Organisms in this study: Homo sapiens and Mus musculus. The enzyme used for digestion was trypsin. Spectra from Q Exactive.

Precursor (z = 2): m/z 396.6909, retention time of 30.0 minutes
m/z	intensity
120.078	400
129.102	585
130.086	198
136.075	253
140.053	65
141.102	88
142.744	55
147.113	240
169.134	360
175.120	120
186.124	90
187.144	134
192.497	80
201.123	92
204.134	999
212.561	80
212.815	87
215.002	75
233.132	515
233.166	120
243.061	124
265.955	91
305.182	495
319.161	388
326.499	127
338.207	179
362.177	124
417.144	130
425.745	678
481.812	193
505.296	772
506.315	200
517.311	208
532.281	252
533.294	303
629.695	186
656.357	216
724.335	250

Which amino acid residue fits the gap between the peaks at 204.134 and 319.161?
They sit 115.027 apart, and that matches aspartate (D) (residue mass 115.027).

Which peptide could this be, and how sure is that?
KSEEDGK
Reliability: high, 90%

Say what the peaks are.
- y2, 204.134
- y1-H2O, 129.102
- y3, 319.161
- y1, 147.113
- y1-NH3, 130.086
- y2-H2O, 186.124

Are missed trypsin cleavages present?
Missed cleavages: 1; C-terminal to K1.

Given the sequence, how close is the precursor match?
Using the theoretical m/z of 396.6903, one obtains an error of +1.4 ppm.

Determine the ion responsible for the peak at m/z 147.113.
The m/z 147.113 peak is y1, meaning the last residue (K), charge 1+.

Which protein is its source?
55 kDa erythrocyte membrane protein (MPP1, Q00013, Homo sapiens), residues 323 to 329; the same sequence is also encoded elsewhere (other genes: 1).